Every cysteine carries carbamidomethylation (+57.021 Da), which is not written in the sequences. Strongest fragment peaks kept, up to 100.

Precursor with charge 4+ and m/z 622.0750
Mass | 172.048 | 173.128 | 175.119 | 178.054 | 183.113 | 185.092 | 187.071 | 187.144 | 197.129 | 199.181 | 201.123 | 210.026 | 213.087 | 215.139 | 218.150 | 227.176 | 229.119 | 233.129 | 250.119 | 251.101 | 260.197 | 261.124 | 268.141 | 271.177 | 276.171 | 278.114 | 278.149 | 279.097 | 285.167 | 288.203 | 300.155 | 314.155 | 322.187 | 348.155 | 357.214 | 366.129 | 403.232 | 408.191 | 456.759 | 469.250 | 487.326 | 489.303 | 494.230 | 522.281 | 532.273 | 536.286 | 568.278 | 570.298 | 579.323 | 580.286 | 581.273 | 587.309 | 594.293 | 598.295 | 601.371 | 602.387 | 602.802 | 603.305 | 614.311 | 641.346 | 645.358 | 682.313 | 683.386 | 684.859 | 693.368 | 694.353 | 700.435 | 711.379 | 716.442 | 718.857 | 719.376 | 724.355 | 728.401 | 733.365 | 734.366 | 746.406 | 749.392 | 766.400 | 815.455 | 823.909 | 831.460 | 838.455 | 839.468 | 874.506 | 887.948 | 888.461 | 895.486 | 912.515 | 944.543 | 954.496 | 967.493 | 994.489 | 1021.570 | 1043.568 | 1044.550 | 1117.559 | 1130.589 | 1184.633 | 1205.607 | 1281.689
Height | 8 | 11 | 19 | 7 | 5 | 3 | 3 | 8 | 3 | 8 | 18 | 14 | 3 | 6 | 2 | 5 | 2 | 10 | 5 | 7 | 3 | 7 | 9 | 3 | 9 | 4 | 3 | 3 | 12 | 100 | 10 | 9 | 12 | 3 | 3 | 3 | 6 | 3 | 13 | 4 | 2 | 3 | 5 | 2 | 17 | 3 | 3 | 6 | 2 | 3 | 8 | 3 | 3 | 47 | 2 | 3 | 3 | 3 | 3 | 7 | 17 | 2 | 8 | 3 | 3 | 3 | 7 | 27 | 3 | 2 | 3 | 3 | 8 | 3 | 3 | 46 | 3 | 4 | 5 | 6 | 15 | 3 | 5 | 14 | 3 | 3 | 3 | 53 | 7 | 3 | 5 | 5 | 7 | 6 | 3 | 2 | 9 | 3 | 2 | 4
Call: QRPSEIKDYSPYFKTIEDLR
Posterior probability: 0.99
Mods: none
Intensity explained: 61%
Cleavages seen: 17 of 19
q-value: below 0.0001
Measured neutral mass: 2484.271 Da
Order taken from the database: Q1-R2, P3-S4
Annotation: 175.12 y1 | 185.09 PS internal | 187.14 TI-CO internal | 197.13 TI-H2O internal | 215.14 TI internal | 229.12 DL internal | 233.13 PY-CO internal | 251.10 YS internal | 261.12 PY internal | 268.14 b2-NH3 | 271.18 y2-NH3 | 276.17 FK internal | 279.10 DY internal | 285.17 b2 | 288.20 y2 | 348.16 YSP internal | 357.21 IKD internal | 366.13 DYS internal | 403.23 y3 | 408.19 PYF internal | 469.25 b4 | 532.27 y4 | 536.29 PYFK internal | 570.30 a5 | 580.29 b5-H2O | 581.27 b5-NH3 | 594.29 b10-NH3(2+) | 598.30 b5 | 602.80 b10(2+) | 603.31 b10(2+) M+1 | 614.31 b15(3+) | 641.35 y10(2+) | 645.36 y5 | 683.39 a6 | 684.86 y11(2+) | 693.37 b6-H2O | 694.35 b6-NH3 | 711.38 b6 | 728.40 y6-H2O | 733.37 b18(3+) | 746.41 y6 | 766.40 y12(2+) | 823.91 y13(2+) | 839.47 b7 | 874.51 y7 | 887.95 y14(2+) | 954.50 b8 | 1021.57 y8 | 1117.56 b9 | 1184.63 y9 | 1281.69 y10
Looks chimeric with: ISMPDVNLNLK [z=2] - 201.12 b2 | 260.20 y2 | 487.33 y4 | 601.37 y5 | 700.44 y6 | 912.52 y8 | 1130.59 y10

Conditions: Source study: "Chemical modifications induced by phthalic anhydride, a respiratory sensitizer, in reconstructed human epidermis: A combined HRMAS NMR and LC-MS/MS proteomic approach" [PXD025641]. The sample was prepared from Homo sapiens. Experimental condition: material: reconstructed human epidermis; treatment: phthalic anhydride (13C). The sample was digested using trypsin. Instrument | Q Exactive HF.